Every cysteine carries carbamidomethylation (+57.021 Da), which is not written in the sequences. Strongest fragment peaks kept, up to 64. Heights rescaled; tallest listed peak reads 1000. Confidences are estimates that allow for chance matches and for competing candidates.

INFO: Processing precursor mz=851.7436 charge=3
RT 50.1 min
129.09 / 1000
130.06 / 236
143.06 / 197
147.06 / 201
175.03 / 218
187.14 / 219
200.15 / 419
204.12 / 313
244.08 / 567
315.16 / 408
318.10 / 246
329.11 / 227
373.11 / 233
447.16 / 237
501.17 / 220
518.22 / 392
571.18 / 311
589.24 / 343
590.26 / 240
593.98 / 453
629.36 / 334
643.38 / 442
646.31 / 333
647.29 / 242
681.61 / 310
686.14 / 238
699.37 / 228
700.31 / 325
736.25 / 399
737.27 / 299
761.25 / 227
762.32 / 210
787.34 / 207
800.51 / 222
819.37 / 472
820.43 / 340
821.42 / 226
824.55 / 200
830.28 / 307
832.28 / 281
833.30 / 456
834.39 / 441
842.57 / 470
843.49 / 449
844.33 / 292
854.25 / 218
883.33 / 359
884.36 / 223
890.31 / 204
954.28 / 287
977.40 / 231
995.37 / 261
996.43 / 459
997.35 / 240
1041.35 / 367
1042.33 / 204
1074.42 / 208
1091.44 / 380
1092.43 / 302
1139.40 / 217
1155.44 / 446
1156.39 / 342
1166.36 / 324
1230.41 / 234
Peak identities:
y1-H2O	129.09
y1	147.06
y2-NH3	187.14
b2	200.15
y2	204.12
y3	318.10
b3	329.11
y4	447.16
y5-NH3 or b9++	501.17
y5	518.22
b5	571.18
y6	589.24
b11++	593.98
b12++	643.38
b6	700.31
y7	736.25
b15++	800.51
y8	883.33
y8 isotope	884.36
y9	954.28
y10	1041.35
y10 isotope	1042.33
y11	1155.44
y11 isotope	1156.39
Best candidate: AKEEIEGKDADVINSAM(+15.99)FAAENGK
Conf.: 99%
Other candidates: -
Calculated monoisotopic mass: 2552.2064 Da
Matched intensity: 41%
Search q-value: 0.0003
Protein: Uncharacterized protein (A0A913X7A5)
Protein positions: 35-58
Neutral mass: 2552.209 Da
Stretches of unproven order: A1-K2, E4-I5, G7-D11

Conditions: Biological source: Exaiptasia diaphana. Sample conditions: material: host tissue fraction (symbionts removed). Protease used: trypsin. Data were collected with HCD fragmentation on Orbitrap Fusion Lumos. The fragment scans are low resolution (about ±0.5 m/z).